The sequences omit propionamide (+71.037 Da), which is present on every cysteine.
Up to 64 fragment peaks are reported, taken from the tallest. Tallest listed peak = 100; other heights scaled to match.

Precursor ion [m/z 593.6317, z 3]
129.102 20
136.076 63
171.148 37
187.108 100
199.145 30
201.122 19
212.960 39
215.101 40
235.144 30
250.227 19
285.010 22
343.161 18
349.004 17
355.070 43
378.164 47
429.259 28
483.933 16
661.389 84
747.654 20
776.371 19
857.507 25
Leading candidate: DVYVDSQDPVSSLQVK
P(correct): 90%
Formula: C77H123N19O29
Monoisotopic mass: 1777.8734 Da
Error: -0.1 ppm
Bond coverage: 4 of 15
Protein: NADH dehydrogenase [ubiquinone] 1 alpha subcomplex assembly factor 4 (NDUFAF4, A4FUH5)
Residues: 67-82
Residues the ladder does not order: D1-V2, V4-D8, P9-V10, S11-K16
Explained peaks: {"129.102": "y1-H2O", "136.076": "immonium Y", "187.108": "a2", "201.122": "SL internal", "215.101": "b2", "378.164": "b3", "429.259": "y8 2+", "661.389": "y6", "857.507": "y8"}

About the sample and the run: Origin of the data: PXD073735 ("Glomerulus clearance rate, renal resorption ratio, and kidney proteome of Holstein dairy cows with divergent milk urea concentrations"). Derived from Bos taurus. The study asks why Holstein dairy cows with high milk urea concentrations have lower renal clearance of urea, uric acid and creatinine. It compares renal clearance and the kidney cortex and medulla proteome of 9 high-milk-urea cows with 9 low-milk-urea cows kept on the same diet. Sample conditions: strain: German Holstein; material: kidney cortex and medulla; medium: total mixed ration, 15% crude protein. The digesting enzyme was trypsin. The mass spectrometer was Q Exactive HF.